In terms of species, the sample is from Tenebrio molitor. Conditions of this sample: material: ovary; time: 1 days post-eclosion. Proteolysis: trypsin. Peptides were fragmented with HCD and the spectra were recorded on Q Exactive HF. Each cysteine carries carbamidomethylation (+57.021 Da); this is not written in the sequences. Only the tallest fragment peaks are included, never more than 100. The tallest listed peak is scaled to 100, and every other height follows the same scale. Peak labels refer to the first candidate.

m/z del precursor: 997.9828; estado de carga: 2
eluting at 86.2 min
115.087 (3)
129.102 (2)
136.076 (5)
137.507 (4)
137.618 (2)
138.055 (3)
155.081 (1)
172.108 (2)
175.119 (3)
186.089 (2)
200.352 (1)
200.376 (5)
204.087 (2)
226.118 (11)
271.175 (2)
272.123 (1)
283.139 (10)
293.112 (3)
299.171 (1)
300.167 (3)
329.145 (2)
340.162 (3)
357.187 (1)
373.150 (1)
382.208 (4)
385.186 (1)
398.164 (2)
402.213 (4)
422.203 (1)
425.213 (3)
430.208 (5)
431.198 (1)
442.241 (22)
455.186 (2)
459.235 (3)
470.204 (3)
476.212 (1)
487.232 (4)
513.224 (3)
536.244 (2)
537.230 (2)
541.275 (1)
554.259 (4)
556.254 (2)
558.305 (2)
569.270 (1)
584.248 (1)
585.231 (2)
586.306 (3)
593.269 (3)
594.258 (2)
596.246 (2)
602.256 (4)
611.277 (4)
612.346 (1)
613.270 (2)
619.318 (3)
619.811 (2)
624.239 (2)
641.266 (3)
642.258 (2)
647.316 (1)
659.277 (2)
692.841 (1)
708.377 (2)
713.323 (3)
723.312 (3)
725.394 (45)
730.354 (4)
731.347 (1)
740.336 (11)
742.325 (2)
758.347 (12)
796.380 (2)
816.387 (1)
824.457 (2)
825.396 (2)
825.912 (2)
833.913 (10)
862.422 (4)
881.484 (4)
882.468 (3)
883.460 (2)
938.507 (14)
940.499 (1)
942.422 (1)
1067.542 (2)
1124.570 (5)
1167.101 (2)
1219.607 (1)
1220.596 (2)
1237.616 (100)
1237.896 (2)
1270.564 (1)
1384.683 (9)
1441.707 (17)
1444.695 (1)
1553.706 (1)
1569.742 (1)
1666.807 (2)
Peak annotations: internal-GP 155.081, y1 175.119, internal-PQ 226.118, b3 272.123, internal-GPQ 283.139, b4 329.145, internal-GPQG 340.162, internal-VGPQ 382.208, y4-NH3 425.213, internal-PQGF 430.208, y4 442.241, b6-H2O 536.244, b6-NH3 537.230, b6 554.259, b7-H2O 593.269, b7 611.277, y6 612.346, y13²⁺ 619.318, y14²⁺ 692.841, y7 725.394, a8 730.354, b8-H2O 740.336, b8 758.347, y8 824.457, y17-NH3²⁺ 825.396, y17²⁺ 833.913, y18²⁺ 862.422, y9 881.484, y10 938.507, y11 1067.542, y12 1124.570, y13-H2O 1219.607, y13-NH3 1220.596, y13 1237.616, b14 1270.564, y14 1384.683, y15 1441.707, y17 1666.807
Suggested sequence: GDVGPQGFP(ox)GEGGVP(ox)GLP(ox)GPR (0.70)
Neutral mass: 1993.951 Da